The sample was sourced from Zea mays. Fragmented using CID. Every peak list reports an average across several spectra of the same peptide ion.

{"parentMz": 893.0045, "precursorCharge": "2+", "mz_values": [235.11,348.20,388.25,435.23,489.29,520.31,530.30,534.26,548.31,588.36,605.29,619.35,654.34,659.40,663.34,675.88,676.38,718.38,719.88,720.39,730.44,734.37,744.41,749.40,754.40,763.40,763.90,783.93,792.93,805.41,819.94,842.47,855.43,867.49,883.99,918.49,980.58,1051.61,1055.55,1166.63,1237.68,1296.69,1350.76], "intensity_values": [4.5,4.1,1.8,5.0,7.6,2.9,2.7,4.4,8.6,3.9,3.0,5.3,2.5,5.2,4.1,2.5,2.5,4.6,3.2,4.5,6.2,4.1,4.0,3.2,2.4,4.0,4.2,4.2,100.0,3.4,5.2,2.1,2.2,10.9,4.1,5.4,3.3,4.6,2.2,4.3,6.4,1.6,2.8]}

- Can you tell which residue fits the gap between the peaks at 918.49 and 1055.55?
  Gap: 137.06 | Match: histidine (H) | Residue mass: 137.06

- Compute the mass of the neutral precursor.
  The expression (m/z − 1.00728) × 2 evaluates to 1783.994 Da.

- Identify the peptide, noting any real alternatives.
  TVPHLADAIHAAVTQLK [99%]

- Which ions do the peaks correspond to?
  * 235.11 = internal-PH
* 348.20 = internal-PHL
* 388.25 = y(3)
* 435.23 = b(4)
* 489.29 = y(4)
* 520.31 = a(5)
* 530.30 = b(5)-18
* 534.26 = internal-PHLAD
* 548.31 = b(5)
* 588.36 = y(5)
* 605.29 = internal-PHLADA
* 619.35 = b(6)
* 659.40 = y(6)
* 675.88 = y(13)^2
* 676.38 = y(13)^2+i
* 730.44 = y(7)
* 734.37 = b(7)
* 744.41 = y(14)^2
* 754.40 = b(15)-18^2
* 763.40 = b(15)^2
* 763.90 = b(15)^2+i
* 783.93 = y(15)-18^2
* 792.93 = y(15)^2
* 805.41 = b(8)
* 819.94 = b(16)^2
* 842.47 = y(16)^2
* 867.49 = y(8)
* 883.99 = prec-18^2
* 918.49 = b(9)
* 980.58 = y(9)
* 1051.61 = y(10)
* 1055.55 = b(10)
* 1166.63 = y(11)
* 1237.68 = y(12)
* 1296.69 = b(13)
* 1350.76 = y(13)

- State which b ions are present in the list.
  b4, b5, b6, b7, b8, b9, b10, b13, b15 and b16.

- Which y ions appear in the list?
  y3, y4, y5, y6, y7, y8, y9, y10, y11, y12, y13, y14, y15 and y16.

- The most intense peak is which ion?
  That peak, m/z 792.93, is y(15)^2: the last 15 residues (PHLADAIHAAVTQLK), charge 2+.

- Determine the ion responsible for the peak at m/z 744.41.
  You are looking at y(14)^2 at m/z 744.41, which corresponds to the last 14 residues (HLADAIHAAVTQLK), charge 2+.